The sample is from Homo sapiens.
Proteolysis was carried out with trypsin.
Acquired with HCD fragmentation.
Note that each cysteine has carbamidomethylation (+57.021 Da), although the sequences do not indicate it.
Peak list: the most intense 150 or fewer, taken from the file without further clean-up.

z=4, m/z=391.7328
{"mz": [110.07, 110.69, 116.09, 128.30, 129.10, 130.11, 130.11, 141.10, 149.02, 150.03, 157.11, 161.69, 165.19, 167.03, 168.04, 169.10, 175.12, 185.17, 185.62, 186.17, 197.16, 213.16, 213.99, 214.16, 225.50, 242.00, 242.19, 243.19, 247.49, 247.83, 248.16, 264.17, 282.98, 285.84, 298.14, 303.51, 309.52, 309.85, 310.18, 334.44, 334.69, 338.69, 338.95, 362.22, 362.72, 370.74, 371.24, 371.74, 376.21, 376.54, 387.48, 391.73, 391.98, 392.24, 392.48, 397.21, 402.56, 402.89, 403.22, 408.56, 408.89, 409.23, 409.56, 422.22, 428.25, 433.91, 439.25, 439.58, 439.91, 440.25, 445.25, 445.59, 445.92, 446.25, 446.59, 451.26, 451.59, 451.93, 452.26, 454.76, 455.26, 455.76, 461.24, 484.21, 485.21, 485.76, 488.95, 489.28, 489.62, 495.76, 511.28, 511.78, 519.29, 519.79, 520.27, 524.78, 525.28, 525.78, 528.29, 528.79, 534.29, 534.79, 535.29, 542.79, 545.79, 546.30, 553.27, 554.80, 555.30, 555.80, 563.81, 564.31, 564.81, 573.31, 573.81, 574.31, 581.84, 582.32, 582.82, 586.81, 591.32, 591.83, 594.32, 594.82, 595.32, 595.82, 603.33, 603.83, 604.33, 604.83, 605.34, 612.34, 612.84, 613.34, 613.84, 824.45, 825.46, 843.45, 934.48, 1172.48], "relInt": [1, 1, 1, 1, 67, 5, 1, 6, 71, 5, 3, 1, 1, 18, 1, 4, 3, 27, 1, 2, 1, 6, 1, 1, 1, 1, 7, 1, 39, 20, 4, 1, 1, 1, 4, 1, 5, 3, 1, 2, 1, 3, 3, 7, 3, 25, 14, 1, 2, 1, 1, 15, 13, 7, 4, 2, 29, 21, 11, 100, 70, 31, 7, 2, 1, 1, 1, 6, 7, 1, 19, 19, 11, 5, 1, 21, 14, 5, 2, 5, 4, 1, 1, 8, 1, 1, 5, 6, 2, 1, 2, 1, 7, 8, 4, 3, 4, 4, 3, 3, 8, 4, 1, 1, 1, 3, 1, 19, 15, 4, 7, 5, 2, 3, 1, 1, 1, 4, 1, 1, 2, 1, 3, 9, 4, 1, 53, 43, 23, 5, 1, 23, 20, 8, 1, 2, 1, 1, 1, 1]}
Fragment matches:
- y1, 175.12
- y4^2, 264.17
- y6^2, 370.74
- y6^3, 247.49
- y7^2, 428.25
- y7^3, 285.84
- y8^3, 309.52
- y9^2, 528.29
- y10^2, 563.81
- y10^3, 376.21
- y11^2, 612.34
- y11^3, 408.56
- y12^3, 451.26
- y12^4, 338.69
- y13^3, 488.95
- b2, 213.16
- b8, 824.45
- b10^2, 519.29
- y1-H2O, 157.11
- y6-NH3^2, 362.22
- y8-H2O^2, 454.76
- y10-H2O^2, 554.80
- y11-H2O^2, 603.33
- a2, 185.17
- precursor-NH3^4, 387.48
- precursor^4, 391.73
- int PA-CO, 141.10
- int PA, 169.10
- int LK, 242.19
- int PAE, 298.14
- int PAEAD, 484.21
- a2 isotope, 186.17
- b2 isotope, 214.16
- int LK isotope, 243.19
- y6^3 isotope, 247.83
- y6^3 2nd isotope, 248.16
- y8^3 isotope, 309.85
- y8^3 2nd isotope, 310.18
- y12^4 isotope, 338.95
- y6-NH3^2 isotope, 362.72
- y6^2 isotope, 371.24
- y6^2 2nd isotope, 371.74
- precursor^4 isotope, 391.98
- precursor^4 2nd isotope, 392.24
- precursor^4 3rd isotope, 392.48
- y11^3 isotope, 408.89
- y11^3 2nd isotope, 409.23
- y11^3 3rd isotope, 409.56
- y12^3 isotope, 451.59
- y12^3 2nd isotope, 451.93
- y12^3 3rd isotope, 452.26
- int PAEAD isotope, 485.21
- y13^3 isotope, 489.28
- y13^3 2nd isotope, 489.62
- b10^2 isotope, 519.79
- y9^2 isotope, 528.79
- y10-H2O^2 isotope, 555.30
- y10-H2O^2 2nd isotope, 555.80
- y10^2 isotope, 564.31
- y10^2 2nd isotope, 564.81
- y11-H2O^2 isotope, 603.83
- y11-H2O^2 2nd isotope, 604.33
- y11-H2O^2 3rd isotope, 604.83
- y11^2 isotope, 612.84
- y11^2 2nd isotope, 613.34
- y11^2 3rd isotope, 613.84
- b8 isotope, 825.46
Sequence: VLKPAEADGRRPVR
Est. probability: 0.99
Other candidates: none close
Elemental formula: C67H118N24O19; Monoisotopic mass: 1562.9005 Da; Mass error: +1.0 ppm; Protein match: Interleukin-31 receptor subunit alpha (IL31RA, Q8NI17); Residues: 235-248